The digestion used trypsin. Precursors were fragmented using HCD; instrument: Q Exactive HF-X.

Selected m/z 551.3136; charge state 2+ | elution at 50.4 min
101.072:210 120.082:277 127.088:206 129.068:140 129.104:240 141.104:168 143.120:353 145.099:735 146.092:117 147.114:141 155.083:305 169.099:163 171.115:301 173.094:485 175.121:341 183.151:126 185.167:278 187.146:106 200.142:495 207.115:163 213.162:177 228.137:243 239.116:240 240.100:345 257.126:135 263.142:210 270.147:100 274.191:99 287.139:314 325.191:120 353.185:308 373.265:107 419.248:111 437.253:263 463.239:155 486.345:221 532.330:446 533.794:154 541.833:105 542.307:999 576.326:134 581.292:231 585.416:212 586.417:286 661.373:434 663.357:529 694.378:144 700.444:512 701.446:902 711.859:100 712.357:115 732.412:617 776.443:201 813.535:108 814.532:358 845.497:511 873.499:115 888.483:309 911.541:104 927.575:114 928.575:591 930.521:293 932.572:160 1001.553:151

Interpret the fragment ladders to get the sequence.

The neutral mass of the precursor (m/z 551.3136, 2+) is 1100.613 Da.

The y series goes from the C-terminus, and its starting value is water plus a proton (19.018):
y2 263.142: +244.124 = a gap consistent with F + P, or L/I + M
y3 419.248: +156.106 = R
y4 532.330: +113.082 = L/I
y5 661.373: +129.043 = E
y6 732.412: +71.039 = A
y7 845.497: +113.085 = L/I
How far from the last y ion to MH+? 256.12 = perhaps Q + Q

That gives [256.12]LAELR[244.124]; these steps do not settle the rest. Leu and Ile weigh the same, so both are written L.

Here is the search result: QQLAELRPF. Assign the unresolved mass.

256.12: QQ, 256.117 by calculation
244.124: PF, 244.121 by calculation
The peptide's calculated mass is 1100.598 Da.

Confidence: 0.99
Interpreted peaks:
101.072,a1
120.082,immonium F
239.116,b2-H2O
240.100,b2-NH3
257.126,b2
263.142,y2
353.185,b3-NH3
419.248,y3
532.330,y4
542.307,prec-H2O(2+)
661.373,y5
732.412,y6
845.497,y7